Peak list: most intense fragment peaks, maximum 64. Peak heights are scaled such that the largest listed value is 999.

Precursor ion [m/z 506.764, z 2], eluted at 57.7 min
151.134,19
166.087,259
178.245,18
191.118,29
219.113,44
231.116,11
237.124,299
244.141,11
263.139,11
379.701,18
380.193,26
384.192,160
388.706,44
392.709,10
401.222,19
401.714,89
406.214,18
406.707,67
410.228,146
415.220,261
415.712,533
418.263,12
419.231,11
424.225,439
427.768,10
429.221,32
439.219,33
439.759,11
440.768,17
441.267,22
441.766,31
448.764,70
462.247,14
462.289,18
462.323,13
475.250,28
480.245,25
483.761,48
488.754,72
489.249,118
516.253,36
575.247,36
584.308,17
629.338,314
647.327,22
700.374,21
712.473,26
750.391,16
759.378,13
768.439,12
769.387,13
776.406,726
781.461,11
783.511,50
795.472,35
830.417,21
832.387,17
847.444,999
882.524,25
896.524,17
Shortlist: {"SRANSLFAF": "very strong, 99%"}
Chemical formula: C46H69N13O13; Theoretical neutral mass: 1011.5138 Da; Matched intensity: 77%; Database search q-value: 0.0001; Protein: Signal peptidase complex subunit 3 (SPCS3, P61009); Organism: Homo sapiens; Neutral mass: 1011.513 Da
Interpreted peaks: y1 (166.087), y2-H2O (219.113), y2 (237.124), b2 (244.141), b7-H2O^2+ (379.701), b7-NH3^2+ (380.193), y3 (384.192), b7^2+ (388.706), b8-H2O^2+ (415.220), b8-NH3^2+ (415.712), internal SLFA (419.231), b8^2+ (424.225), b4 (429.221), b5 (516.253), y5 (584.308), b6 (629.338), b7-NH3 (759.378), y7 (769.387), b7 (776.406), b8-NH3 (830.417), b8 (847.444)

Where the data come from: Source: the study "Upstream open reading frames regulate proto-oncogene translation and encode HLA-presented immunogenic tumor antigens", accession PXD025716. Source species: Homo sapiens. HLA class I immunoaffinity purification with pan-HLA antibody W6/32 from CD34-enriched progenitor cells; peptides separated on 25 cm PepMap nano-LC column, 90 min gradient, Orbitrap Fusion Lumos, data-dependent top-speed CID, m/z 400–650. Sample details: material: CD34-enriched hematopoietic progenitor cells from mobilized blood; clinical group: benign (no hematological malignancy); extract: HLA class I peptides (W6/32 immunoaffinity); method: nano-LC-MS/MS, Orbitrap Fusion Lumos, CID, positive. No digest: the peptides were measured without adding a protease. Precursors were fragmented using CID.